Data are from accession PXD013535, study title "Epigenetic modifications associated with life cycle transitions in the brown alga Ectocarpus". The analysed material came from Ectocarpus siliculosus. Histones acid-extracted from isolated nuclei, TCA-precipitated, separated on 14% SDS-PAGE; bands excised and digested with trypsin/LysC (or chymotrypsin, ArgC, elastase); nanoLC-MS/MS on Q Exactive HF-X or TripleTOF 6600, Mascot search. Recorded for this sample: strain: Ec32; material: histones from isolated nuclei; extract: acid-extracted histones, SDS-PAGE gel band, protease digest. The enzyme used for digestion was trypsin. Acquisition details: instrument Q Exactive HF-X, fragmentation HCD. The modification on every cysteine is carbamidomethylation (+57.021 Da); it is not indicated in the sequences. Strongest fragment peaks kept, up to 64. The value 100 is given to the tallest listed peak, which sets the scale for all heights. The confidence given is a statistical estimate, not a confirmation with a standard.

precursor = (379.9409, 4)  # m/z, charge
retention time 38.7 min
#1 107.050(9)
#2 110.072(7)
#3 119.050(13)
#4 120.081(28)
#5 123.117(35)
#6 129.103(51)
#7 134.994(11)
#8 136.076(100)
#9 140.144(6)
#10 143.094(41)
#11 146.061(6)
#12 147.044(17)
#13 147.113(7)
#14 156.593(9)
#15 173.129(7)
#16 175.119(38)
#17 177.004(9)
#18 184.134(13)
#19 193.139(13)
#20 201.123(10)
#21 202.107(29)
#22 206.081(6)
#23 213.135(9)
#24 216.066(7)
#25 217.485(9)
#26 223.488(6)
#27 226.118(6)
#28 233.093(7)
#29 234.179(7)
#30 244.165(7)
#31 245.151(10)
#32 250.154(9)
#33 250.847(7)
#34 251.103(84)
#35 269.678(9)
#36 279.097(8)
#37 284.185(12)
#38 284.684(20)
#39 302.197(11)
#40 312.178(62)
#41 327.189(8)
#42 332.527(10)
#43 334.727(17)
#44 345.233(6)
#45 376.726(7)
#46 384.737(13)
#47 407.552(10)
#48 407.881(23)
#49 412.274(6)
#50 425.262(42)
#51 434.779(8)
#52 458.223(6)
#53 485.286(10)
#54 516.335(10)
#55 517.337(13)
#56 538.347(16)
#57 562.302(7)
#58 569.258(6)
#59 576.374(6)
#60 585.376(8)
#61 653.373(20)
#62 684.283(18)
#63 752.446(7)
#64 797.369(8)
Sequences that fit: {"DYQDDKVDIIHR": 0.99}
Modified residues: none
Cleavages seen: 8 of 11
Order not fixed by the main ion series: D1-Y2, Q3-D4, D5-K6
Fragment assignments: 175.119 = y1 +R | 312.178 = y2 +H | 156.593 = y2^2 | 425.262 = y3 +I | 213.135 = y3^2 | 538.347 = y4 +I | 269.678 = y4^2 | 653.373 = y5 +D | 327.189 = y5^2 | 752.446 = y6 +V | 376.726 = y6^2 | 332.527 = y8^3 +DK | 279.097 = b2 +DY | 251.103 = a2 | 458.223 = internal DDKV | 110.072 = H immonium | 136.076 = Y immonium